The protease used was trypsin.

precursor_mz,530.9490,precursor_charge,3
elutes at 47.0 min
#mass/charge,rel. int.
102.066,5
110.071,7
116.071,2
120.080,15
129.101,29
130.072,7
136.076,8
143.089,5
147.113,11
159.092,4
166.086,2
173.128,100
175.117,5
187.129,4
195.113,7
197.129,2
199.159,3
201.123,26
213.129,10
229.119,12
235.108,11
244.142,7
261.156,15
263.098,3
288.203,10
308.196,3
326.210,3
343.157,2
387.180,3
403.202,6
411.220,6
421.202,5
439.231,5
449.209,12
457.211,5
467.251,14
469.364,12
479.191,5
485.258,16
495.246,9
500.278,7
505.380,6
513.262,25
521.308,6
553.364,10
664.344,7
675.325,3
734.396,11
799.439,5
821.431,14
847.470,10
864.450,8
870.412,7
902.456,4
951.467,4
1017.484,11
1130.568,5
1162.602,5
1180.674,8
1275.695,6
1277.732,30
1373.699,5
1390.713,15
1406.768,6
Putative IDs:
* SIDLNNLHYFINK | near certain
PTMs: none
Monoisotopic mass: 1589.8202 Da
Precursor mass error: +3.1 ppm
Backbone bonds with an ion: 7 of 12
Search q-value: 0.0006
Precursor neutral mass: 1589.825 Da
Termini: one end was not made by the enzyme
Peak identities:
173.128 a2
129.101 y1-H2O
201.123 b2
120.080 F immonium
261.156 y2
1390.713 y11
821.431 y6
147.113 y1
136.076 Y immonium
110.071 H immonium
411.220 y6 2+
1275.695 y10
521.308 y4
1162.602 y9